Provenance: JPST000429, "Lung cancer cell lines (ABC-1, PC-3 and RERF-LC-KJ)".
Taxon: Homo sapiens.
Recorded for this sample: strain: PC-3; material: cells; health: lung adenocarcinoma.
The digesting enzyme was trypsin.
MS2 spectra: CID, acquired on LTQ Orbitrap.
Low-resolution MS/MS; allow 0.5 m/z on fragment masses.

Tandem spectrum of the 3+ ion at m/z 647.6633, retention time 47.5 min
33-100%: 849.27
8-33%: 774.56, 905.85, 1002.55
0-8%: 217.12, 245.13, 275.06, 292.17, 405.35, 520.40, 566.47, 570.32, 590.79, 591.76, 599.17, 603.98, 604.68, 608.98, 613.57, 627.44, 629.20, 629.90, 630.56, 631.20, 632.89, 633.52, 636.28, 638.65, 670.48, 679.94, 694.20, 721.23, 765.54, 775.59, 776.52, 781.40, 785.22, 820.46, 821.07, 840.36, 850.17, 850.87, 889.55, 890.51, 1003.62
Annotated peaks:
mz,ion
217.12,b2
520.40,y4
776.52,y6
840.36,b8
Candidate: SETDGNVHPLDKKEMLK (90%)
Mods: none; Formula: C82H137N23O29S; Monoisotopic mass: 1939.9673 Da; Precursor error: +0.4 ppm; Bond coverage: 4 of 16; Organism: Homo sapiens; Order not shown by the fragments: S1-E2, T3-H8, P9-D11, E14-K17